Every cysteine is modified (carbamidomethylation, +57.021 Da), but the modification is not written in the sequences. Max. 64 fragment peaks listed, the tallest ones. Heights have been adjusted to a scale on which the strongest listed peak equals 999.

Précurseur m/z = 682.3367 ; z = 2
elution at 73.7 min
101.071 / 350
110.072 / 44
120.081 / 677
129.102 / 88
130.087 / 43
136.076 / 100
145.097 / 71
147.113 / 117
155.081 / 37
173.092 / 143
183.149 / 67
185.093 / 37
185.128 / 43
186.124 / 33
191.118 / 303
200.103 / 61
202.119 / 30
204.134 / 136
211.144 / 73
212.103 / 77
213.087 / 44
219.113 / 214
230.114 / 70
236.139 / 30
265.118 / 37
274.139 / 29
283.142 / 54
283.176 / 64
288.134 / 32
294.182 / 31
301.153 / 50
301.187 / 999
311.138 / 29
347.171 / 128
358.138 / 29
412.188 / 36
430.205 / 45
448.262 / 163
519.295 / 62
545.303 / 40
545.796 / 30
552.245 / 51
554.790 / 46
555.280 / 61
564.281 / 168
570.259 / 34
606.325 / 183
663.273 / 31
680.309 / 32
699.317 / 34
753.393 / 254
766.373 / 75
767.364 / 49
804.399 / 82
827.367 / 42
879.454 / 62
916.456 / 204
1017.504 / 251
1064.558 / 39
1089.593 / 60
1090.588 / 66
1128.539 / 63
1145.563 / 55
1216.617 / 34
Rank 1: FAQTYFSAFPGK, probability 99%
Mods: none
Elemental formula: C67H90N14O17
Precursor mass error: -1.5 ppm
Explained intensity: 75%
Bonds covered: 9 of 11
Protein: Acetyl-coenzyme A synthetase (acs, A0ABX6EJQ9)
Residues: 480-491
Interpreted peaks: 147.113 y1, 204.134 y2, 301.187 y3, 519.295 y5, 606.325 y6, 753.393 y7, 916.456 y8, 1017.504 y9, 1145.563 y10, 219.113 b2, 347.171 b3, 129.102 y1-H2O, 130.087 y1-NH3, 186.124 y2-H2O, 283.176 y3-H2O, 1128.539 y10-NH3, 564.281 y10-H2O++, 430.205 b4-H2O, 827.367 b7-H2O, 191.118 a2, 155.081 PG internal, 200.103 AQ internal, 202.119 QT-CO internal, 212.103 QT-H2O internal, 230.114 QT internal, 265.118 TY internal, 283.142 AQT-H2O internal, 301.153 AQT internal, 311.138 YF internal, 412.188 TYF internal, 101.071 imm. Q, 120.081 imm. F, 136.076 imm. Y

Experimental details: Sample species: Methylocystis hydrogenophila. Sample details: strain: SC2; material: cells. Enzymatic digestion was performed using trypsin. The measurements were made on Q Exactive.